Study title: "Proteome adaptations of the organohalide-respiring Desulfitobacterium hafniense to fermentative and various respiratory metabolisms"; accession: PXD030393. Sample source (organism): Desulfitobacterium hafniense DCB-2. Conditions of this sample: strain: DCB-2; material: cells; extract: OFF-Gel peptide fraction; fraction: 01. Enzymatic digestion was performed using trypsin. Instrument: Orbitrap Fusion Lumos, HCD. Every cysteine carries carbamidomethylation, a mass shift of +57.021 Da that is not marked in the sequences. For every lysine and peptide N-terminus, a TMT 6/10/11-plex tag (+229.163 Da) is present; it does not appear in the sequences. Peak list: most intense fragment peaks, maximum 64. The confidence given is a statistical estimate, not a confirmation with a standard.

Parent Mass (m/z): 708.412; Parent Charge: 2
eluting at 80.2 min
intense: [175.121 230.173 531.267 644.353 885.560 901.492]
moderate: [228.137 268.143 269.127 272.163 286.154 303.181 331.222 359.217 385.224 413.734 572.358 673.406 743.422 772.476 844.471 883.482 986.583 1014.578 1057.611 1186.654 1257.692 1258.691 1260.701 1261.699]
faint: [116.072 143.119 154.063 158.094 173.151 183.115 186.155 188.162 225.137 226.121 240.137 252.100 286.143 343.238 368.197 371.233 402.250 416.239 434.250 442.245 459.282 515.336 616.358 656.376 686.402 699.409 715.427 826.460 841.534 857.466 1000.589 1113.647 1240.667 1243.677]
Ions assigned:
| m/z | ion |
|---|---|
| 175.121 | y_1 +R |
| 303.181 | y_2 +Q |
| 402.250 | y_3 +V |
| 515.336 | y_4 +I |
| 572.358 | y_5 +G |
| 673.406 | y_6 +T |
| 772.476 | y_7 +V |
| 885.560 | y_8 +I |
| 1000.589 | y_9 +D |
| 1057.611 | y_10 +G |
| 359.217 | b_1 +E |
| 416.239 | b_2 +G |
| 531.267 | b_3 +D |
| 644.353 | b_4 +I |
| 743.422 | b_5 +V |
| 844.471 | b_6 +T |
| 901.492 | b_7 +G |
| 1014.578 | b_8 +I |
| 1113.647 | b_9 +V |
| 158.094 | y_1-NH3 |
| 286.154 | y_2-NH3 |
| 385.224 | y_3-NH3 |
| 656.376 | y_6-NH3 |
| 826.460 | b_6-H2O |
| 883.482 | b_7-H2O |
| 331.222 | a_1 |
| 616.358 | a_4 |
| 715.427 | a_5 |
| 986.583 | a_8 |
| 699.409 | precursor-H2O 2+ |
| 228.137 | int(VQ) |
| 272.163 | int(TGI) |
| 286.143 | int(GDI) |
| 371.233 | int(IVTG) |
| 230.173 | whole tag |
Putative peptide: EGDIVTGIVQR (confident)
Molecular formula: C58[13C]4H107N16[15N]O20; Calculated mass: 1414.7983 Da; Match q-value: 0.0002; Protein: Transcription termination/antitermination protein NusA (nusA, B8FR09); Residues: 134-144; Taxon: Desulfitobacterium hafniense; Precursor neutral mass: 1414.809 Da; Order not shown by the fragments: none